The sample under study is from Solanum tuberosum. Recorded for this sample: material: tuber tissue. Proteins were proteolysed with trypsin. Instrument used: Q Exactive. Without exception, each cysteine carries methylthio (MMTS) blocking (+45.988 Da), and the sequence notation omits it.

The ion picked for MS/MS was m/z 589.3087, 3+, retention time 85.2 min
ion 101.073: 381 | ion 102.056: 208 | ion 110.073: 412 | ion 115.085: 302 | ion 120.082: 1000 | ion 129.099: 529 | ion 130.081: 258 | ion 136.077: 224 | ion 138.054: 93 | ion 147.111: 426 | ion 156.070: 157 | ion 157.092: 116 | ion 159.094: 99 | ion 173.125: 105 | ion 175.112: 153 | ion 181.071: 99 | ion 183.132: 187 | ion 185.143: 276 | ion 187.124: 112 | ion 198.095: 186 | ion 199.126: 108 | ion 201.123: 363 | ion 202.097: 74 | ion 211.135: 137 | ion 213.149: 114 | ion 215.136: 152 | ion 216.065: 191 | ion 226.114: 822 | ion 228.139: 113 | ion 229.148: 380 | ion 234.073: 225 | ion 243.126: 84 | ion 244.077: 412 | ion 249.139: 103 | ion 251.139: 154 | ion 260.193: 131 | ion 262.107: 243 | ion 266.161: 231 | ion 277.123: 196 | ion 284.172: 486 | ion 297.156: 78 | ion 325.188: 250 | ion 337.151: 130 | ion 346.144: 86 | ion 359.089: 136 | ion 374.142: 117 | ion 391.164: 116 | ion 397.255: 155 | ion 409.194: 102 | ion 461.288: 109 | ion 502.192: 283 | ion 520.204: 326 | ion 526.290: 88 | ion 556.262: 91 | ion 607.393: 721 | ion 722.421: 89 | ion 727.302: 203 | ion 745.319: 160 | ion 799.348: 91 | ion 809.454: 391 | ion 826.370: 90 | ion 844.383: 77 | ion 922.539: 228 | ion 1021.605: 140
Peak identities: {"y1 +K": 147.111, "y2 +H": 284.172, "y3 +L": 397.255, "y5 +PL": 607.393, "y6 +D": 722.421, "y7 +S": 809.454, "y8 +I": 922.539, "y9 +V": 1021.605, "b3 +QDF": 391.164, "b4 +E": 520.204, "b6 +PQ": 745.319, "b7 +V": 844.383, "y2-H2O": 266.161, "b4-H2O": 502.192, "b6-H2O": 727.302, "b7-H2O": 826.370, "internal PQV": 325.188, "internal PLLH": 461.288, "immonium E": 102.056, "immonium H": 110.073, "immonium F": 120.082}
Sequence: QDFEPQVISDPLLHK, confident, 99%
Modified residues: none
Chemical formula: C80H124N20O25
Monoisotopic mass: 1764.9046 Da
Mass error: -0.2 ppm
Bonds covered: 10 of 14